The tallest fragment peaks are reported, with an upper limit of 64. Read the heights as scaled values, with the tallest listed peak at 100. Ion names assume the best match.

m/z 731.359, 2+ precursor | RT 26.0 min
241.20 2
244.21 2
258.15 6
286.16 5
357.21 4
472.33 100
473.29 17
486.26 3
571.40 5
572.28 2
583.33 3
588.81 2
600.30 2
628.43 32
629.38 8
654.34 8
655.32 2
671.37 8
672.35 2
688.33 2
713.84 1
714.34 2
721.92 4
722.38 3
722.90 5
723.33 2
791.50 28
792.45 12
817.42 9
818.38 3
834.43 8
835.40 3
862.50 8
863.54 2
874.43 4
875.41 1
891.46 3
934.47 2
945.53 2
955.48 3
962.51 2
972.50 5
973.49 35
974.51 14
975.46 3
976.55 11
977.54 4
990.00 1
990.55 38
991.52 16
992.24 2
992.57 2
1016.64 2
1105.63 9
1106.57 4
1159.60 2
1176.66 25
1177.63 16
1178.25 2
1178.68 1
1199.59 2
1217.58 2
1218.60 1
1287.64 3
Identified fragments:
472.33	y4
571.40	y5 +V
628.43	y6 +G
791.50	y7 +Y
862.50	y8 +A
976.55	y9 +N
1105.63	y10 +E
1176.66	y11 +A
486.26	b4
600.30	b5 +N
671.37	b6 +A
834.43	b7 +Y
891.46	b8 +G
990.55	b9 +V
1287.64	b12 +PAE
583.33	b5-NH3
654.34	b6-NH3
817.42	b7-NH3
874.43	b8-NH3
972.50	b9-H2O
973.49	b9-NH3
258.15	a2
722.38	parent-H2O²⁺
473.29	y4 13C
629.38	y6 13C
655.32	b6-NH3 13C
672.35	b6 13C
792.45	y7 13C
818.38	b7-NH3 13C
835.40	b7 13C
875.41	b8-NH3 13C
974.51	b9-NH3 13C
977.54	y9 13C
991.52	b9 13C
1106.57	y10 13C
1177.63	y11 13C
Interpretation: WVAENAYGVPAER, 99%
Formula: C66H96N18O20; Theoretical neutral mass: 1460.7048 Da; Explained intensity: 88%; Organism: Bifidobacterium longum; Measured neutral mass: 1460.703 Da

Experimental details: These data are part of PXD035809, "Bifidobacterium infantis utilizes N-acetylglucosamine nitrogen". Species listed for the study: Bifidobacterium longum subsp. infantis and Bifidobacterium longum subsp. infantis ATCC 15697 = JCM 1222 = DSM 20088. Mid-exponential cell pellets, PBS-washed, lysed in SDS and sonicated; S-Trap reduction, alkylation and trypsin digestion; ZipTip C18 cleanup; Easy-nLC 1000 nanoLC on Orbitrap Fusion, label-free, PEAKS search with 15N as a variable modification. Sample details: strain: ATCC 15697 (UMA 272); material: cells; medium: modified MRS with L-cysteine 0.03% only; time: mid-exponential phase. The proteins underwent trypsin digestion. Tandem mass spectra were obtained on Orbitrap Fusion. Low-resolution MS/MS; allow 0.5 m/z on fragment masses.